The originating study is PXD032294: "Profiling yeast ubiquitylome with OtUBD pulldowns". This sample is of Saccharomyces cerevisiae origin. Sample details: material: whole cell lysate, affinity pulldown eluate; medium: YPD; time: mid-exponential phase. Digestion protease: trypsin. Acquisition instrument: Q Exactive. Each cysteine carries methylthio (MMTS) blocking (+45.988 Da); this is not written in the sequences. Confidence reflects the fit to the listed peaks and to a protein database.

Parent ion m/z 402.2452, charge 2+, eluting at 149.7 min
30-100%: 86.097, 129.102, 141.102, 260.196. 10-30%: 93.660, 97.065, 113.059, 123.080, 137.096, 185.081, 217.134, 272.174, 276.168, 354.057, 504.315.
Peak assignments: 260.196 [y2 +LK], 504.315 [y4 +MI], 129.102 [y1-H2O], 272.174 [a3], 86.097 [imm(L/I)]
Possible sequences: {"KGNMILK": 0.90}
Elemental formula: C35H66N10O9S; Intensity explained: 49%; Bond coverage: 2 of 6; Protein's organism: Saccharomyces cerevisiae; Neutral mass: 802.476 Da; Residues the ladder does not order: K1-N3, M4-I5, L6-K7